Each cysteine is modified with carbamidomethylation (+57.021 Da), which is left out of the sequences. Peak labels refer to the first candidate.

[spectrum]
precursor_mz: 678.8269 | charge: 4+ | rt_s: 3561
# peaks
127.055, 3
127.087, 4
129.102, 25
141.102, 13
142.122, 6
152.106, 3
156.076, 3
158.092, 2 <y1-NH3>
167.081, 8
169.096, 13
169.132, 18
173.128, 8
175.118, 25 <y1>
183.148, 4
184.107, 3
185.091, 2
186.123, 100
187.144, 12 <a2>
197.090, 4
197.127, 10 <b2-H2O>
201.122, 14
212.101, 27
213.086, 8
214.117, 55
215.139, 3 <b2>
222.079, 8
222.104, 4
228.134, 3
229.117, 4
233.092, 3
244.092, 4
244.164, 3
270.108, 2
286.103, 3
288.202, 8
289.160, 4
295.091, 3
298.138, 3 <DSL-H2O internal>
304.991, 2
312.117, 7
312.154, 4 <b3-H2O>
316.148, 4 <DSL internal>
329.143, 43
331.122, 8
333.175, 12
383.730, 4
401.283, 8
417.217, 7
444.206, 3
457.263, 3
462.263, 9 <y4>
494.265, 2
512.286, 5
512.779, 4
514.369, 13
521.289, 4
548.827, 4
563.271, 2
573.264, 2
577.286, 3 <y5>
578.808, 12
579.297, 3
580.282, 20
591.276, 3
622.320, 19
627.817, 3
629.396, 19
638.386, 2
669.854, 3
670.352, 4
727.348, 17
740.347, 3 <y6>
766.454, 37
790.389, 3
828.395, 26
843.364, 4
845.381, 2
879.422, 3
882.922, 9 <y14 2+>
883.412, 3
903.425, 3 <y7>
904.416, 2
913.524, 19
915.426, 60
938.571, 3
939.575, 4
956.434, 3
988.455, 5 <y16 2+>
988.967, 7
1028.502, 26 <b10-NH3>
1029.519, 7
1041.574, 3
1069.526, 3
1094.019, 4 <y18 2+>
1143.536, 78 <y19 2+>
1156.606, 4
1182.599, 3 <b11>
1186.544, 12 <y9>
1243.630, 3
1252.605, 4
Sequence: LTDPVPNPNPHESKPWYYDSLSR - 99%
PTMs: none; Chemical formula: C123H178N32O38; Calculated mass: 2711.2980 Da; Share of listed intensity explained: 21%; Backbone bonds with an ion: 12 of 22; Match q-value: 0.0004; Organism: Mus musculus; Measured neutral mass: 2711.278 Da; Residues whose order the peaks leave open: L1-T2, D3-P4, P6-N7, P8-N9, P10-H11, E12-K14, P15-W16, S20-S22

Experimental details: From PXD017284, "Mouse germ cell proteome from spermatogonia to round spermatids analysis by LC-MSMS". Sample: Mus musculus. Sample conditions: material: male germ cells; fraction: fraction 3. The digesting enzyme was trypsin. Measured on Q Exactive HF (HCD).